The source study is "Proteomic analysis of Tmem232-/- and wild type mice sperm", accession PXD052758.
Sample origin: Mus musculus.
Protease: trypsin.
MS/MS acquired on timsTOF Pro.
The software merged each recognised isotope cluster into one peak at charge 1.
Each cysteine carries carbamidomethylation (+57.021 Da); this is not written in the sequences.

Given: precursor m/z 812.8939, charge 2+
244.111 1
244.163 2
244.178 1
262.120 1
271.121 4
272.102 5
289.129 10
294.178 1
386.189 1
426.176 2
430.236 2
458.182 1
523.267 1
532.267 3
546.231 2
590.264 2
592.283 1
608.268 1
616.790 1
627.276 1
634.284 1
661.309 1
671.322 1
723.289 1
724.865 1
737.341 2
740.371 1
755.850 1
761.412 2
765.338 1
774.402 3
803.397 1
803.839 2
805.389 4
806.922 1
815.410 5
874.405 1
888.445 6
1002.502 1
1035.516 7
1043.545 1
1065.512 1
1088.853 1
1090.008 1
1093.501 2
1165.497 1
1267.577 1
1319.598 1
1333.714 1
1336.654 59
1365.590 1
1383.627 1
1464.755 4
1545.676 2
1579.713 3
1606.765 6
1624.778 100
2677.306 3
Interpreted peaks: parent+ (1624.778), y12+ (1336.654), b2+ (289.129), y9+ (1035.516), y8+ (888.445), b2-NH3+ (272.102), y13+ (1464.755), b2-H2O+ (271.121), y7+ (774.402), y5+ (532.267), b4-NH3+ (426.176), b9+ (1093.501), b5+ (590.264), b6+ (737.341), y2+ (244.163), b11+ (1267.577), y6+ (661.309), b11++ (634.284), b3+ (386.189), a9+ (1065.512)
Sequences that fit:
1. CKPGFFNLESSNPK, probability 99%
Mods: only the fixed ones
Chemical formula: C72H109N19O22S
Bonds covered: 10 of 13
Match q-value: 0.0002
Organism: Mus musculus
Precursor neutral mass: 1623.773 Da